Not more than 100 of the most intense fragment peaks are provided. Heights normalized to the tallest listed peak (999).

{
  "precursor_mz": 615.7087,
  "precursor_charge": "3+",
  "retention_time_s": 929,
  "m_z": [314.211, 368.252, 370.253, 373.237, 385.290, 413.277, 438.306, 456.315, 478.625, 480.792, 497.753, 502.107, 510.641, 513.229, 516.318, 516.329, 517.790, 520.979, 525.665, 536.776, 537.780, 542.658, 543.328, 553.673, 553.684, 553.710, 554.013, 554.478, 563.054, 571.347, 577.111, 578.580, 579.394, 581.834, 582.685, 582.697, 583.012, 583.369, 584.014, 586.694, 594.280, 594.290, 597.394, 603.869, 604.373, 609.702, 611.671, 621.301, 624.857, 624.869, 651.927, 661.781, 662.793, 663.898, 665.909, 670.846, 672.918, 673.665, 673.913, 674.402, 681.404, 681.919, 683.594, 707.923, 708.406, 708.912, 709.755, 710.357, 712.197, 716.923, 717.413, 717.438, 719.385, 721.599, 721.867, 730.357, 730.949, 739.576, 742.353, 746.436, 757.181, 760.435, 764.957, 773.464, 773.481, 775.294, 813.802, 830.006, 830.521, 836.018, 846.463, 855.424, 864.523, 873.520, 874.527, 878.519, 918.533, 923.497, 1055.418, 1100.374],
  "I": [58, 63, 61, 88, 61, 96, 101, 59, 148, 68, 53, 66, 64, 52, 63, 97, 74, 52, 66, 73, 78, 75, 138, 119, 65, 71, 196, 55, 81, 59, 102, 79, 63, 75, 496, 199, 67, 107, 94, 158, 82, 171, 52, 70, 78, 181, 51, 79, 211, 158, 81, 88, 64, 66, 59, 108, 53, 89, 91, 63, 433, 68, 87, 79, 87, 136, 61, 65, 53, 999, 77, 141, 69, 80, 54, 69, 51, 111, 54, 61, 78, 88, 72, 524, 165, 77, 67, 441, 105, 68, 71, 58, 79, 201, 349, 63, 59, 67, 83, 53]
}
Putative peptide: VSLLALYKGKKERPRS
Chance of being right: 99%
Formula: C83H145N25O22
Monoisotopic mass: 1844.0996 Da
Error: +2.5 ppm
Share of listed intensity explained: 41%
Bond coverage: 8 of 15
Species: Mus musculus
Observed mass: 1844.104 Da
Order not shown by the fragments: K8-E12, R13-S16
Assignments:
413.277 → b4
543.328 → y9++
553.673 → y14+++
554.013 → y14+++ 13C
582.685 → y15+++
597.394 → b6
609.702 → prec-H2O+++
624.857 → y10++
665.909 → b12++
681.404 → y11++
707.923 → y12-H2O++
708.406 → y12-NH3++
708.912 → y12-NH3++ 13C
716.923 → y12++
764.957 → y13-NH3++
773.464 → y13++
830.006 → y14++
864.523 → y15-H2O++
873.520 → y15++

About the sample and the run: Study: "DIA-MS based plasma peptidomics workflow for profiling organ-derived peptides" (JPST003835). The sample was prepared from Mus musculus. Recorded for this sample: material: liver; extract: endogenous peptide extract. Data were acquired on peptides that had not been treated with a protease. Data acquired on timsTOF HT.